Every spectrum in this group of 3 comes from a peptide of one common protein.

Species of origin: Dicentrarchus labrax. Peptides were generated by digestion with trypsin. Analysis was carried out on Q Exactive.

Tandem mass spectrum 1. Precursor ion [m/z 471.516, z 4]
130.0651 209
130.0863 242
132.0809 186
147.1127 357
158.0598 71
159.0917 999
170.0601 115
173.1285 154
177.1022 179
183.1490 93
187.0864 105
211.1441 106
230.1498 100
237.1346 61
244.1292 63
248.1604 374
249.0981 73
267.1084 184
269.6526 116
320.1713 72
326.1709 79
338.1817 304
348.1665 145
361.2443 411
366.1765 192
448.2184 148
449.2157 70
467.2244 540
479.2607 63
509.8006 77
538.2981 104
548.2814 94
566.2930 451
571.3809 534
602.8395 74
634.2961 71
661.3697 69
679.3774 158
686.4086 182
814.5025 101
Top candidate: TVHEVLWGFKDPLLTK [high]
Assigned peaks: 130.0863 y1-NH3, 147.1127 y1, 159.0917 Imm-W, 173.1285 a2, 183.1490 PL-CO internal, 211.1441 PL internal, 230.1498 y2-H2O, 237.1346 VH internal, 244.1292 KD internal, 248.1604 y2, 249.0981 HE-H2O internal, 267.1084 HE internal, 320.1713 b3-H2O, 326.1709 DPL internal, 338.1817 b3, 348.1665 VHE-H2O internal, 361.2443 y3, 366.1765 VHE internal, 448.2184 GFKD internal, 449.2157 b4-H2O, 467.2244 b4, 479.2607 HEVL internal, 509.8006 y9^2, 538.2981 a5, 548.2814 b5-H2O, 566.2930 b5, 571.3809 y5, 602.8395 y10^2, 661.3697 b6-H2O, 679.3774 b6, 686.4086 y6, 814.5025 y7

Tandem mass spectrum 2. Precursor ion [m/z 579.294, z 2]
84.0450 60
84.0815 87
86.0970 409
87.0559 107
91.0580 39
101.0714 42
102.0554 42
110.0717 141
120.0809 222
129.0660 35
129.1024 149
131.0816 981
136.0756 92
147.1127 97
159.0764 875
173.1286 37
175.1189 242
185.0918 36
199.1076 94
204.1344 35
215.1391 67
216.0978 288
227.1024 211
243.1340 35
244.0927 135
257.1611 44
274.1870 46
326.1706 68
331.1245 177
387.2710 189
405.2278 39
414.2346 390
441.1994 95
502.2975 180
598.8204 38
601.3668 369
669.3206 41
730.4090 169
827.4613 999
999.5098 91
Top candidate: SAGDPEVDIVR [high]
Assigned peaks: 84.0450 Imm-E-H2O, 86.0970 Imm-L/I, 101.0714 AG-CO internal, 102.0554 Imm-E, 129.0660 AG internal, 131.0816 a2, 159.0764 b2, 175.1189 y1, 199.1076 PE-CO internal, 216.0978 b3, 227.1024 PE internal, 244.0927 AGD internal, 257.1611 y2-NH3, 274.1870 y2, 326.1706 PEV internal, 331.1245 b4, 387.2710 y3, 405.2278 y7-H2O^2, 414.2346 y7^2, 441.1994 DPEV internal, 502.2975 y4, 601.3668 y5, 730.4090 y6, 827.4613 y7, 999.5098 y9

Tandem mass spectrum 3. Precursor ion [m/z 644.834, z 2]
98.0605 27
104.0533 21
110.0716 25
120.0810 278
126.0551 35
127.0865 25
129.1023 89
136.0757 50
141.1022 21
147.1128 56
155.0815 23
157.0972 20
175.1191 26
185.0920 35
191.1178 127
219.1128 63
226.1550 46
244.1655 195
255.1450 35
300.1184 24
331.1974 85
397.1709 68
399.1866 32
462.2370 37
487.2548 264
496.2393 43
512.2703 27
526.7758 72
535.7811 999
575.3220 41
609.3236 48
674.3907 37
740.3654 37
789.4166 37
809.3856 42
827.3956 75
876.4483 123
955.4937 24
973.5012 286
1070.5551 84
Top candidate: FAPPSDVLMSPK [high]
Assigned peaks: 104.0533 Imm-M, 120.0810 Imm-F, 129.1023 y1-H2O, 147.1128 y1, 157.0972 PS-CO internal, 185.0920 PS internal, 191.1178 a2, 219.1128 b2, 226.1550 y2-H2O, 244.1655 y2, 300.1184 PSD internal, 331.1974 y3, 397.1709 PPSD internal, 399.1866 PSDV internal, 462.2370 y4, 487.2548 y9^2, 496.2393 PPSDV internal, 512.2703 PSDVL internal, 526.7758 y10-H2O^2, 535.7811 y10^2, 575.3220 y5, 609.3236 PPSDVL internal, 674.3907 y6, 789.4166 y7, 876.4483 y8, 955.4937 y9-H2O, 973.5012 y9, 1070.5551 y10

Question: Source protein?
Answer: Lysosome membrane protein 2 (scarb2a, A0A8C4DEG6).

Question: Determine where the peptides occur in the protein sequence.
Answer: SAGDPEVDIVR (126-136), TVHEVLWGFKDPLLTK (176-191), FAPPSDVLMSPK (299-310).

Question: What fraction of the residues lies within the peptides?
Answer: 39 of the 530 residues, or 7%.